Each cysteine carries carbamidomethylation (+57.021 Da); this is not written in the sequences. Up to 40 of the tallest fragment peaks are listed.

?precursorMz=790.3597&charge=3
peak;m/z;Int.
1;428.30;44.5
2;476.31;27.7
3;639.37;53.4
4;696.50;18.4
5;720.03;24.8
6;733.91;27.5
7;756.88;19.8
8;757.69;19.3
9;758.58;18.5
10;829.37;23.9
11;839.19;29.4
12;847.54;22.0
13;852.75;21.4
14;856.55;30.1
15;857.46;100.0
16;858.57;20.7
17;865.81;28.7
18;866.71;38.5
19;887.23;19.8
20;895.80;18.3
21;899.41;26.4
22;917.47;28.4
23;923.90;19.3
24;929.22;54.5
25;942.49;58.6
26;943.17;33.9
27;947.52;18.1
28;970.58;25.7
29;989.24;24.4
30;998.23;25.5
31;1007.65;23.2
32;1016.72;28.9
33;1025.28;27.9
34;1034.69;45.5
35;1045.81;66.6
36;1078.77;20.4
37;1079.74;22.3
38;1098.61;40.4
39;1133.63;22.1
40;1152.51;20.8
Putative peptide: none found

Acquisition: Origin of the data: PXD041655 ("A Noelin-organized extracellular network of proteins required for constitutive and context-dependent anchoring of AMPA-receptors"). Organisms in this study: Mus musculus and Rattus norvegicus. Sample details: method: Orbitrap Elite, nanoLC-MS/MS, CID top-10, positive; genotype: Noelin-1/2/3 triple knockout; treatment: affinity purification with anti-GluA1-4 antibody mix. Peptides were produced with trypsin as the protease. Spectra were acquired by CID fragmentation. Fragment masses are of low resolution, good to about 0.5 m/z.